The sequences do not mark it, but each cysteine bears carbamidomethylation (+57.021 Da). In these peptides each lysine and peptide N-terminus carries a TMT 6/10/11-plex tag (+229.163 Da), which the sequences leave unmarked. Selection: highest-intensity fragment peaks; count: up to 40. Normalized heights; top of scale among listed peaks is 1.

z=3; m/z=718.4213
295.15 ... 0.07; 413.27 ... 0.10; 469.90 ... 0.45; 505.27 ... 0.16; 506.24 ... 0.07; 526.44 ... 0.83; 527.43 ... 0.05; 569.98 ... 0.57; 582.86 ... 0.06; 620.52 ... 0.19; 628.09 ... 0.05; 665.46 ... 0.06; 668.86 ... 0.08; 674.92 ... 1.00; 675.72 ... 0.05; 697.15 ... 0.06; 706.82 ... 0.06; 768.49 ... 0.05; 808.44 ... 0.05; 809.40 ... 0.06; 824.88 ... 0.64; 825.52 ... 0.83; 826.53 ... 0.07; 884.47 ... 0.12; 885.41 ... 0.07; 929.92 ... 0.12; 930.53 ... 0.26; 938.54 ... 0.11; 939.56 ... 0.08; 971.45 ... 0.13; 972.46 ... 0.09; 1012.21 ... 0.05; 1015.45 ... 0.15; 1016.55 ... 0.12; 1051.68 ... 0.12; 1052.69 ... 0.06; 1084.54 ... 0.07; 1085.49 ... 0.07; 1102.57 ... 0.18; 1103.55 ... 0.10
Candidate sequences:
1. TPVGIAGLISPWNLPLYL | very high, 99%
Modified residues: only the fixed ones; Calculated mass: 2152.2499 Da; Mass error: -3.6 ppm; Explained intensity: 65%; Backbone bonds with an ion: 7 of 17; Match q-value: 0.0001; Precursor neutral mass: 2152.242 Da; Cleavage: one end was not made by the enzyme
Fragment matches: 295.15 = y2 | 505.27 = y4 | 1015.45 = y8 | 1102.57 = y9 | 768.49 = b6 | 825.52 = b7 | 413.27 = b7^2 | 938.54 = b8 | 469.90 = b8^2 | 1051.68 = b9 | 526.44 = b9^2 | 569.98 = b10^2 | 824.88 = b14^2 | 930.53 = b16^2 | 1084.54 = y9-H2O | 826.53 = b7 iso1 | 939.56 = b8 iso1 | 1052.69 = b9 iso1 | 1103.55 = y9 iso1

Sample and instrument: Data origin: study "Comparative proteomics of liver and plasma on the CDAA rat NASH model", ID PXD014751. The sample comes from Rattus norvegicus. Experimental condition: strain: Han Wistar (RjHan:WI); time: 12 weeks on diet; diet: CDAA and CSAA animals mixed in one TMT plex. The protein sample was treated with trypsin for digestion. Acquired on Orbitrap Fusion Lumos with CID. Expect fragment mass errors of up to 0.5 m/z.